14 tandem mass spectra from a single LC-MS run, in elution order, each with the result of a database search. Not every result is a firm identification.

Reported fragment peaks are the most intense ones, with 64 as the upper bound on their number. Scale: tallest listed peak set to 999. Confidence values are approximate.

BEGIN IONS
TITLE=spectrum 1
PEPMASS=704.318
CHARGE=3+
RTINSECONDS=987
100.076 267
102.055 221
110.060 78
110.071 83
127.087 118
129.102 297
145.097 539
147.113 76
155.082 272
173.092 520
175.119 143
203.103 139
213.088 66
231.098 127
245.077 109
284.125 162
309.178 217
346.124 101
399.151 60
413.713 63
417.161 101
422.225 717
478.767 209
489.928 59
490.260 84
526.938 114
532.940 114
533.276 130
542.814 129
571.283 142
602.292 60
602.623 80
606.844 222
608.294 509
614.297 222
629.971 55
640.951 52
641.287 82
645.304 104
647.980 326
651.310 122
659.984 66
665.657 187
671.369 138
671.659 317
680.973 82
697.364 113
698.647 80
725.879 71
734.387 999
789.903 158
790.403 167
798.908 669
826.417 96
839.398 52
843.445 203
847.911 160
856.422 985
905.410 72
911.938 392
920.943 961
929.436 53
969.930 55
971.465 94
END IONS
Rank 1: ATEDEGS[+79.9663]EQKIPEATNRR [confident]
Share of listed intensity explained: 65%
Assignments: 102.055 is Imm-E | 145.097 is a2 | 155.082 is b2-H2O | 173.092 is b2 | 175.119 is y1 | 203.103 is internal TE-CO | 213.088 is internal TE-H2O | 231.098 is internal TE | 245.077 is internal ED | 284.125 is b3-H2O | 309.178 is y5^2+ | 346.124 is internal TED | 399.151 is b4-H2O | 413.713 is y7-NH3^2+ | 417.161 is b4 | 422.225 is y7^2+ | 478.767 is y8^2+ | 542.814 is y9^2+ | 606.844 is y10^2+ | 671.369 is y11^2+ | 671.659 is p-H3PO4^3+ | 698.647 is p-NH3^3+ | 734.387 is y13-H3PO4^2+ | 798.908 is y14-H3PO4^2+ | 826.417 is y7-NH3 | 843.445 is y7 | 856.422 is y15-H3PO4^2+ | 905.410 is y15^2+ | 920.943 is y16-H3PO4^2+ | 969.930 is y16^2+ | 971.465 is y17-H3PO4^2+

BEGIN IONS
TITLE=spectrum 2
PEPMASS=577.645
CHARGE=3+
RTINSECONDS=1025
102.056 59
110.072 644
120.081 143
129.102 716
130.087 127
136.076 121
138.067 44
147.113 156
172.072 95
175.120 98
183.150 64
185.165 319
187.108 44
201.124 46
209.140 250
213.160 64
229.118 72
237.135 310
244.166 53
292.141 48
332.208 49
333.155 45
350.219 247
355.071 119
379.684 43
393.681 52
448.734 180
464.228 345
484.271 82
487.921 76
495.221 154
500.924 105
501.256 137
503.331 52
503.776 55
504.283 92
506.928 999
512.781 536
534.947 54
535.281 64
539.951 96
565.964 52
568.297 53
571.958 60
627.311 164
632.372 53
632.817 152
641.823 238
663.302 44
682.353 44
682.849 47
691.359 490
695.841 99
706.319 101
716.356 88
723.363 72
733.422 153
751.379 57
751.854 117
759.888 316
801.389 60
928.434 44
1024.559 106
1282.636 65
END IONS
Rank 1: LVHVEEPH[+57.0215]TETVRK [leaning]
Assignments: 102.056 is Imm-E | 110.072 is Imm-H | 129.102 is y1-H2O | 130.087 is y1-NH3 | 147.113 is y1 | 185.165 is a2 | 201.124 is internal TV | 209.140 is internal VH-CO | 213.160 is b2 | 229.118 is internal VE | 237.135 is internal VH | 292.141 is internal PH[+57.0215] | 332.208 is b3-H2O | 350.219 is b3 | 495.221 is internal HVEE | 503.331 is y4 | 503.776 is y8-H2O^2+ | 506.928 is y12^3+ | 512.781 is y8^2+ | 539.951 is y13^3+ | 568.297 is y9-H2O^2+ | 632.372 is y5 | 632.817 is y10-H2O^2+ | 641.823 is y10^2+ | 682.353 is y11-H2O^2+ | 682.849 is y11-NH3^2+ | 691.359 is y11^2+ | 733.422 is y6 | 751.379 is y12-NH3^2+ | 759.888 is y12^2+ | 1024.559 is y8 | 1282.636 is y10

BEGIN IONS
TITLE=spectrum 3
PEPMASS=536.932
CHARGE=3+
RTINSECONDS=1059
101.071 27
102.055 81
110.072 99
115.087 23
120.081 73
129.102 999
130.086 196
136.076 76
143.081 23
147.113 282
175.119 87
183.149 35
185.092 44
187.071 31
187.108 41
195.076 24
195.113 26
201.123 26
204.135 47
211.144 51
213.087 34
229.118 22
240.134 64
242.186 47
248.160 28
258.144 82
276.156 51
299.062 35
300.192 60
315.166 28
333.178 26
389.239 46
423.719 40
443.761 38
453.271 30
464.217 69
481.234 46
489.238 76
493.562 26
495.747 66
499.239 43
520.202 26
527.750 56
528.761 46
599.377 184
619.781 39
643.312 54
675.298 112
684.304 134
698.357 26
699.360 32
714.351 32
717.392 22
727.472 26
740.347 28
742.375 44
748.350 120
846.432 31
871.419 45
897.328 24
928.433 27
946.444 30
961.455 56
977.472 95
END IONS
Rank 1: LKEC[+119.0041]C[+57.0215]EKPLLEK [fairly confident]
Share of listed intensity explained: 56%
Assignments: 102.055 is Imm-E | 129.102 is y1-H2O | 130.086 is y1-NH3 | 147.113 is y1 | 242.186 is b2 | 258.144 is y2-H2O | 276.156 is y2 | 300.192 is y5^2+ | 389.239 is y3 | 453.271 is internal PLLE | 499.239 is y11^3+ | 599.377 is y5 | 619.781 is y9^2+ | 675.298 is y10-H2O^2+ | 684.304 is y10^2+ | 727.472 is y6 | 748.350 is y11^2+

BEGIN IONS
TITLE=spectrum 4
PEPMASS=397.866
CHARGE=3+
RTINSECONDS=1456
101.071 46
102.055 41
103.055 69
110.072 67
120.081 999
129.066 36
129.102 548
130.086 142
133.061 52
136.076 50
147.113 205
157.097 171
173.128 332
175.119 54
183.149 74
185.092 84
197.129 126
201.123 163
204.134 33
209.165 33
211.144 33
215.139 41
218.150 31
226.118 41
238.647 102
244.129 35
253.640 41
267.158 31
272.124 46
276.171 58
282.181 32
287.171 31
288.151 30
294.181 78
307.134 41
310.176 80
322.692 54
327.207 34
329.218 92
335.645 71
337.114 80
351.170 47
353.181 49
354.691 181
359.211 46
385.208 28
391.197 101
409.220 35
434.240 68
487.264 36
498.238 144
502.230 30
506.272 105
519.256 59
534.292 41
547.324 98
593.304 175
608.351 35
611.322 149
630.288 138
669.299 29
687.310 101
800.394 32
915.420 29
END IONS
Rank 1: RC[+57.0215]QQGGIDTR via the M+1 peak [tentative]
Assignments: 101.071 is Imm-Q | 175.119 is y1 | 244.129 is y4-NH3^2+ | 276.171 is y2 | 307.134 is b5-NH3^2+ | 335.645 is b6-NH3^2+ | 391.197 is y3 | 487.264 is y4-NH3 | 630.288 is b5 | 669.299 is b6-H2O | 687.310 is b6 | 800.394 is b7 | 915.420 is b8

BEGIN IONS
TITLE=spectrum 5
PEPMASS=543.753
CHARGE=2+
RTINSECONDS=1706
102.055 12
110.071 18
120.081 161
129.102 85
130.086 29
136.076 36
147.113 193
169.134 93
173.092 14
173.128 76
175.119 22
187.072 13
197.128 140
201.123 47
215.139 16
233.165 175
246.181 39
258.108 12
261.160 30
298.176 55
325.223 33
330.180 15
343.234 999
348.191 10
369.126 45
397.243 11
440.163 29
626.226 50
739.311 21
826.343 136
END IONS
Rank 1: FISLGEAC[+119.0041]K [fairly confident]
Share of listed intensity explained: 38%
Assignments: 102.055 is Imm-E | 120.081 is Imm-F | 129.102 is y1-H2O | 130.086 is y1-NH3 | 147.113 is y1 | 233.165 is a2 | 258.108 is internal GEA | 261.160 is b2 | 330.180 is b3-H2O | 348.191 is b3 | 369.126 is y2 | 440.163 is y3 | 626.226 is y5 | 739.311 is y6 | 826.343 is y7

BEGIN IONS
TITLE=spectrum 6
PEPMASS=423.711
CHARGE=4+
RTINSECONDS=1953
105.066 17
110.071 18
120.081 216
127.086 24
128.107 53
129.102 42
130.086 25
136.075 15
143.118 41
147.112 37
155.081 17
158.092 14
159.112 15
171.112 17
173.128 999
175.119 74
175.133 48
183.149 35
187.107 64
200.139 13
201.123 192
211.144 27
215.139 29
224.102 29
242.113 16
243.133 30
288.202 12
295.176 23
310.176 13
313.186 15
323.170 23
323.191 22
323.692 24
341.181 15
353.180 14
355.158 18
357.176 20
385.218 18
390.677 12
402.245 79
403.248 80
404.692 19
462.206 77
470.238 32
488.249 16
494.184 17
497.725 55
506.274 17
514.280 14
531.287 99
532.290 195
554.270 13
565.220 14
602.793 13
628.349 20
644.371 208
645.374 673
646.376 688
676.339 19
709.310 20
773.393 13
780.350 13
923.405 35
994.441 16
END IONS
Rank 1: GPSVFPLAPC[+57.0215]SRSTSE [tentative]
Assignments: 120.081 is Imm-F | 127.086 is a2 | 155.081 is b2 | 224.102 is b3-H2O | 242.113 is b3 | 323.170 is b4-H2O | 341.181 is b4 | 462.206 is y8^2+ | 470.238 is b5-H2O | 488.249 is b5 | 497.725 is y9^2+ | 554.270 is y10^2+ | 602.793 is y11^2+ | 676.339 is y12^2+ | 923.405 is y8 | 994.441 is y9

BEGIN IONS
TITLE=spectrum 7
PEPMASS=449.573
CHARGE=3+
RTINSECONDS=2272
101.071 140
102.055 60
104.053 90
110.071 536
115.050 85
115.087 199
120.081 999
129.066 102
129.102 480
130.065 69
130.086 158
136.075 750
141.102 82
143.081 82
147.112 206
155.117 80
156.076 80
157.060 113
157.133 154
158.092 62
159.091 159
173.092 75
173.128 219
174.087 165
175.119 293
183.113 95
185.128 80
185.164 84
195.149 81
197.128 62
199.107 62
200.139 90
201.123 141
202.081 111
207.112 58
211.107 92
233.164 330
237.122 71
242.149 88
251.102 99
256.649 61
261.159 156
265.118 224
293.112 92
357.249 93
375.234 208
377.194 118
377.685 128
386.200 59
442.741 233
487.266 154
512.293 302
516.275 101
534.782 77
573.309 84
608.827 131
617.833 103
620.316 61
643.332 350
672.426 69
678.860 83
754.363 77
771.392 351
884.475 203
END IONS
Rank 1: PEHVFIHPGWK [doubtful]
Assignments: 102.055 is Imm-E | 110.071 is Imm-H | 120.081 is Imm-F | 129.102 is y1-H2O | 130.086 is y1-NH3 | 147.112 is y1 | 159.091 is Imm-W | 199.107 is a2 | 442.741 is y7^2+ | 487.266 is y4 | 884.475 is y7

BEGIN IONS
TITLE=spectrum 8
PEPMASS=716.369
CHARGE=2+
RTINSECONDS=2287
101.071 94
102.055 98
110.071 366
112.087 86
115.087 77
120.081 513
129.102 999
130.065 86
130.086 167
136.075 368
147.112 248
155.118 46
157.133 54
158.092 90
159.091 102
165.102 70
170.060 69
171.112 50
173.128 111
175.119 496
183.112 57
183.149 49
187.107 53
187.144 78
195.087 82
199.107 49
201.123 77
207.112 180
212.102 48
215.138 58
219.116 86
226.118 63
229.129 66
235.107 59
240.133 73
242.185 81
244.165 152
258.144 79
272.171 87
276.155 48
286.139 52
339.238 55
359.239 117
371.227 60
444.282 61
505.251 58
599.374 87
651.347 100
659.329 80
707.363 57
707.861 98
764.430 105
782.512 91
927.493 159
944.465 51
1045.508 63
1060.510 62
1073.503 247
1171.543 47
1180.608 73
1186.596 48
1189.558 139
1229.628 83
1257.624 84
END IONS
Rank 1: FMNKFIYEIAR [fairly confident]
Share of listed intensity explained: 34%; Termini: one end was not made by the enzyme
Assignments: 102.055 is Imm-E | 112.087 is Imm-R-NH3 | 120.081 is Imm-F | 136.075 is Imm-Y | 158.092 is y1-NH3 | 175.119 is y1 | 229.129 is y2-NH3 | 359.239 is y3 | 651.347 is y5 | 707.363 is p-H2O^2+ | 707.861 is p-NH3^2+ | 764.430 is y6 | 944.465 is b7 | 1073.503 is b8 | 1186.596 is b9 | 1257.624 is b10

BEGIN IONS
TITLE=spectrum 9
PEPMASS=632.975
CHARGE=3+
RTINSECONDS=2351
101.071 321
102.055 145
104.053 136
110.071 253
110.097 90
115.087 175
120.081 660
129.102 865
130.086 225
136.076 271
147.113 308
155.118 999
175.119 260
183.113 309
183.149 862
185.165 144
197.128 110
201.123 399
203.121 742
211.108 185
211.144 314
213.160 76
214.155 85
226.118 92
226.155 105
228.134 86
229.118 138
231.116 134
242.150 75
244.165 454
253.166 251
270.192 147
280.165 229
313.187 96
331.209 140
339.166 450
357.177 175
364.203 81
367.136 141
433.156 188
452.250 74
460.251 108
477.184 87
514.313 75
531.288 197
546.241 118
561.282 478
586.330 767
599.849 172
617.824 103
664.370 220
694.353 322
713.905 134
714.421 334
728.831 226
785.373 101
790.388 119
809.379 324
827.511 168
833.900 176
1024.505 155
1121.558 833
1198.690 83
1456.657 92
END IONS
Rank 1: VMPIC[+119.0041]LPSKDYAEVGR [fairly confident]
Share of listed intensity explained: 36%
Assignments: 102.055 is Imm-E | 104.053 is Imm-M | 136.076 is Imm-Y | 175.119 is y1 | 203.121 is a2 | 231.116 is b2 | 313.187 is internal PSK | 331.209 is y3 | 339.166 is y6-NH3^2+ | 357.177 is internal AEVG | 433.156 is internal PIC[+119.0041] | 460.251 is y4 | 531.288 is y5 | 546.241 is internal PIC[+119.0041]L | 561.282 is y10^2+ | 617.824 is y11^2+ | 694.353 is y6 | 728.831 is y12^2+ | 785.373 is y13^2+ | 809.379 is y7 | 833.900 is y14^2+ | 1024.505 is y9 | 1121.558 is y10 | 1456.657 is y12

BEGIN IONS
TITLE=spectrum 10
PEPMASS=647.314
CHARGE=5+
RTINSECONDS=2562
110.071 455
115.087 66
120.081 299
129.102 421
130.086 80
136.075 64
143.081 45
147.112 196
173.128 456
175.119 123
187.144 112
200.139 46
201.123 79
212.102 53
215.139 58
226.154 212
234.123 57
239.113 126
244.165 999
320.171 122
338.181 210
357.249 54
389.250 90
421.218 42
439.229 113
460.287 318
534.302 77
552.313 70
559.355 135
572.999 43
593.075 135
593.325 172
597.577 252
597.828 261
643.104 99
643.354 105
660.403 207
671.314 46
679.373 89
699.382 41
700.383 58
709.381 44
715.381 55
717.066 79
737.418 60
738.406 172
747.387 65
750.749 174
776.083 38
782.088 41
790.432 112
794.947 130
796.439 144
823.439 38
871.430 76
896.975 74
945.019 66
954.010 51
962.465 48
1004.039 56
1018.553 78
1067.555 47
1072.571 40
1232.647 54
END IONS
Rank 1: LYHSEAFTVNFGDTEEAK[+57.0215]KQINDYVEK [doubtful] or LYHSEAFTVNFGDTEEAKK[+57.0215]QINDYVEK [doubtful]
Assignments (first sequence): 110.071 is Imm-H | 120.081 is Imm-F | 129.102 is y1-H2O | 130.086 is y1-NH3 | 136.075 is Imm-Y | 147.112 is y1 | 962.465 is y16^2+

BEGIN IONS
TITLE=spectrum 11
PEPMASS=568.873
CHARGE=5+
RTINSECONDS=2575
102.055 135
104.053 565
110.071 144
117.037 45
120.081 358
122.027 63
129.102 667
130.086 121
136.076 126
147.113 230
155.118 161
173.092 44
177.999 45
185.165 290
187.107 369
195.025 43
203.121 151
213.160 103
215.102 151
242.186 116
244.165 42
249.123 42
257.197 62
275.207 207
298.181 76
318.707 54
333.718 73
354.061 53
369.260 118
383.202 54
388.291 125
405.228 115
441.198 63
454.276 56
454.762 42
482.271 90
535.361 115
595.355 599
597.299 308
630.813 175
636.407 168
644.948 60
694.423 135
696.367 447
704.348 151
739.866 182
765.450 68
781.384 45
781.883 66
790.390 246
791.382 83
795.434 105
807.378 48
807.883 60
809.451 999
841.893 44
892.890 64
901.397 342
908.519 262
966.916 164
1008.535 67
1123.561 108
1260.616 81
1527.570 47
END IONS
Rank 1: LVRPEVDVMC[+119.0041]TAFHDNEETFLKK [fairly confident]
Share of listed intensity explained: 81%
Assignments: 102.055 is Imm-E | 104.053 is Imm-M | 110.071 is Imm-H | 120.081 is Imm-F | 129.102 is y1-H2O | 130.086 is y1-NH3 | 147.113 is y1 | 173.092 is internal TA | 185.165 is a2 | 187.107 is internal VD-CO | 213.160 is b2 | 215.102 is internal VD | 242.186 is internal LK | 249.123 is internal TF | 257.197 is y2-H2O | 275.207 is y2 | 298.181 is b5^2+ | 318.707 is y5^2+ | 354.061 is internal MC[+119.0041] | 369.260 is b3 | 383.202 is internal RPE | 388.291 is y3 | 405.228 is b7^2+ | 441.198 is internal PEVD | 454.762 is b8^2+ | 482.271 is internal VRPE | 535.361 is y4 | 595.355 is b5 | 630.813 is y10^2+ | 636.407 is y5 | 644.948 is y15^3+ | 694.423 is b6 | 704.348 is y11^2+ | 739.866 is y12^2+ | 765.450 is y6 | 781.384 is y13-H2O^2+ | 781.883 is y13-NH3^2+ | 790.390 is y13^2+ | 809.451 is b7 | 892.890 is y14-NH3^2+ | 901.397 is y14^2+ | 908.519 is b8 | 966.916 is y15^2+ | 1008.535 is y8 | 1123.561 is y9 | 1260.616 is y10

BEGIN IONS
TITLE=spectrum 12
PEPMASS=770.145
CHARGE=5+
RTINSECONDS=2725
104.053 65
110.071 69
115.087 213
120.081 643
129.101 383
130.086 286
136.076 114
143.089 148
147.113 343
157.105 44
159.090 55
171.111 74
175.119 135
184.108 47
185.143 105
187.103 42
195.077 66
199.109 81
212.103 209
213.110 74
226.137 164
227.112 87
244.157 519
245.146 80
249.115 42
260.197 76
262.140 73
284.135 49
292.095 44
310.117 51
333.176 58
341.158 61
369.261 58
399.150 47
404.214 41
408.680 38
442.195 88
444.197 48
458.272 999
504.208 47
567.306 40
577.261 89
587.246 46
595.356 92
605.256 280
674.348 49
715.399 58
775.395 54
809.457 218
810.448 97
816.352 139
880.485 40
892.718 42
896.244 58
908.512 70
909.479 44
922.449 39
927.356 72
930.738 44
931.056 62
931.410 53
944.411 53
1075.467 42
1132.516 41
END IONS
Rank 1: TPENYPNAGLTM[+15.9949]NYCRNPDADKGPWCFTTDPSVR [leaning] or TPENYPNAGLTMNYCRNPDADKGPW[+15.9949]CFTTDPSVR [doubtful]
Assignments (first sequence): 104.053 is Imm-M | 120.081 is Imm-F | 136.076 is Imm-Y | 159.090 is Imm-W | 171.111 is a2 | 175.119 is y1 | 199.109 is b2 | 399.150 is internal PDAD | 442.195 is b4 | 458.272 is y4 | 504.208 is internal PENY | 577.261 is a5 | 587.246 is b5-H2O | 605.256 is b5 | 674.348 is y6 | 775.395 is y7 | 816.352 is b7 | 930.738 is y24^3+ | 944.411 is b9 | 1075.467 is b19-H2O^2+

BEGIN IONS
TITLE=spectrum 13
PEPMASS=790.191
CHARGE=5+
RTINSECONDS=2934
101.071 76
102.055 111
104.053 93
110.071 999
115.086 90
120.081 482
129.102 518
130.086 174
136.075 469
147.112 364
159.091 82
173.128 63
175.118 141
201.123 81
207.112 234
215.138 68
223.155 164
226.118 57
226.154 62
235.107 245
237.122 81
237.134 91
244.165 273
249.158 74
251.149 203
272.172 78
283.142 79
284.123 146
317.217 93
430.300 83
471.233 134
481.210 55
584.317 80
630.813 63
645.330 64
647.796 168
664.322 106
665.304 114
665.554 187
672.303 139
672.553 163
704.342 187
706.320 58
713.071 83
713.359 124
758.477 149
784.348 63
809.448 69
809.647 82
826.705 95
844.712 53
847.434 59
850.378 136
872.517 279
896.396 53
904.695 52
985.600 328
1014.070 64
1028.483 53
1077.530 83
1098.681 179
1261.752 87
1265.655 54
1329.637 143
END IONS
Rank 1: SFVHLEPMSHELPC[+119.0041]GHTQTVQAHYILNGGTLLGLK [leaning]
Assignments: 101.071 is Imm-Q | 102.055 is Imm-E | 104.053 is Imm-M | 110.071 is Imm-H | 120.081 is Imm-F | 129.102 is y1-H2O | 130.086 is y1-NH3 | 136.075 is Imm-Y | 147.112 is y1 | 173.128 is internal TV-CO | 201.123 is internal TV | 207.112 is a2 | 215.138 is internal TL | 223.155 is internal HL-CO | 235.107 is b2 | 237.134 is internal VH | 251.149 is internal HL | 317.217 is y3 | 430.300 is y4 | 471.233 is b4 | 584.317 is b5 | 647.796 is b11^2+ | 704.342 is b12^2+ | 713.359 is b6 | 758.477 is y8 | 826.705 is b21^3+ | 847.434 is y23^3+ | 850.378 is b22^3+ | 872.517 is y9 | 985.600 is y10 | 1014.070 is y19^2+ | 1028.483 is b9 | 1098.681 is y11 | 1261.752 is y12

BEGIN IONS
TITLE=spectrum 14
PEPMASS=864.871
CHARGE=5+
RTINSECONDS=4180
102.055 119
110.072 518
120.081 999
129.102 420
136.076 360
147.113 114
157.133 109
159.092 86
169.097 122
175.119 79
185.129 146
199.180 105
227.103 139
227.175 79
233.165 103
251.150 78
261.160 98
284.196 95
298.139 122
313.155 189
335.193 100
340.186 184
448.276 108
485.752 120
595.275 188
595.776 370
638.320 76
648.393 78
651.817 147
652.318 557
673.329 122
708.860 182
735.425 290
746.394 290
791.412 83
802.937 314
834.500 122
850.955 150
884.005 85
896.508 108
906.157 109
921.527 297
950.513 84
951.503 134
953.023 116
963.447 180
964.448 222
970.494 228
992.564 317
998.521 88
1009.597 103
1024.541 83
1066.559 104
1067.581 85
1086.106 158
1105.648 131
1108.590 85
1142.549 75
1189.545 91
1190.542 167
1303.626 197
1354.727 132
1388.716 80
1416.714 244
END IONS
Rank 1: LLSHC[+119.0041]LLVTLAAHLPAEFTPAVHASLDKFLASVSTVLTSK [doubtful]
Assignments: 102.055 is Imm-E | 110.072 is Imm-H | 120.081 is Imm-F | 129.102 is y1-H2O | 147.113 is y1 | 157.133 is internal LA-CO | 169.097 is internal PA | 185.129 is internal LA | 199.180 is a2 | 227.175 is b2 | 233.165 is internal FL-CO | 251.150 is internal HL | 261.160 is internal FL | 298.139 is internal PAE | 335.193 is y3 | 448.276 is y4 | 648.393 is y6 | 735.425 is y7 | 746.394 is b13^2+ | 802.937 is b14^2+ | 834.500 is y8 | 884.005 is y17^2+ | 906.157 is y26^3+ | 921.527 is y9 | 951.503 is b17^2+ | 992.564 is y10 | 998.521 is b8 | 1066.559 is b19-H2O^2+ | 1086.106 is y21^2+ | 1105.648 is y11 | 1354.727 is b12

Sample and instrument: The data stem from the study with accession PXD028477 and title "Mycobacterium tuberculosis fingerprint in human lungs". The study covers Homo sapiens and Mycobacterium tuberculosis H37Rv. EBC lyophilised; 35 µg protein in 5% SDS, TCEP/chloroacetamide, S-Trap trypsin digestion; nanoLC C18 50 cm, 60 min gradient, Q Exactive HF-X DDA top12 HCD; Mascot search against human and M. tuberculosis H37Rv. Cleavage enzyme: trypsin. Data were collected on Q Exactive HF-X.